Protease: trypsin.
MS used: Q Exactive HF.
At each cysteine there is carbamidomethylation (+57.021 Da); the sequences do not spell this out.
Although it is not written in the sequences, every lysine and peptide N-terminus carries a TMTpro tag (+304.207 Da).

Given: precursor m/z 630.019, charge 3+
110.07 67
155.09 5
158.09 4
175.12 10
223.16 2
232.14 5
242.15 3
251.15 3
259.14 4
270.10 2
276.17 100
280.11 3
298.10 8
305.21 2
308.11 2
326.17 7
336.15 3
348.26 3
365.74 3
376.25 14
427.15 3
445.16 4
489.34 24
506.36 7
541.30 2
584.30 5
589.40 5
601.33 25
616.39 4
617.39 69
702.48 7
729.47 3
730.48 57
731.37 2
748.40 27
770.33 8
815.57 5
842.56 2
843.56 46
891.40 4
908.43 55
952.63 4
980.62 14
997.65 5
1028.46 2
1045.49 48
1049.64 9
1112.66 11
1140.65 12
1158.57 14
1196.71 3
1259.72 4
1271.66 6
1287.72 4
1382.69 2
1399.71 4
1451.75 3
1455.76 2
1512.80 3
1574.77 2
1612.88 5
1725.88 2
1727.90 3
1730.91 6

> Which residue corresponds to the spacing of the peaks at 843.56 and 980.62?
The spacing of 137.06 matches histidine (H), whose residue mass is 137.06.

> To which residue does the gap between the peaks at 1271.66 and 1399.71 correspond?
Difference 128.05, in line with glutamine (Q) (residue mass 128.06).

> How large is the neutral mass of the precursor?
Multiplying (m/z − 1.00728) by 3 gives a neutral mass of 1887.035 Da.

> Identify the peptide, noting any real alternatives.
ALQLLHCFPLDTR
Posterior probability: 99%

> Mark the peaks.
110.07 -> immonium H, 158.09 -> y(1)-NH3, 175.12 -> y(1), 223.16 -> internal-LH-CO, 242.15 -> internal-LQ, 251.15 -> internal-LH, 259.14 -> y(2)-NH3, 270.10 -> internal-HC-CO, 276.17 -> y(2), 280.11 -> internal-CF-CO, 298.10 -> internal-HC, 305.21 -> whole tag, 308.11 -> internal-CF, 326.17 -> internal-PLD, 348.26 -> a(1), 376.25 -> b(1), 445.16 -> internal-HCF, 489.34 -> b(2), 584.30 -> y(5)-NH3, 589.40 -> a(3), 601.33 -> y(5), 617.39 -> b(3), 702.48 -> a(4), 730.48 -> b(4), 731.37 -> y(6)-NH3, 748.40 -> y(6), 815.57 -> a(5), 843.56 -> b(5), 891.40 -> y(7)-NH3, 908.43 -> y(7), 952.63 -> a(6), 980.62 -> b(6), 1028.46 -> y(8)-NH3, 1045.49 -> y(8), 1112.66 -> a(7), 1140.65 -> b(7), 1158.57 -> y(9), 1259.72 -> a(8), 1271.66 -> y(10), 1287.72 -> b(8), 1382.69 -> y(11)-NH3, 1399.71 -> y(11), 1512.80 -> y(12), 1612.88 -> b(11)

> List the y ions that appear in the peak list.
y1, y2, y5, y6, y7, y8, y9, y10, y11 and y12.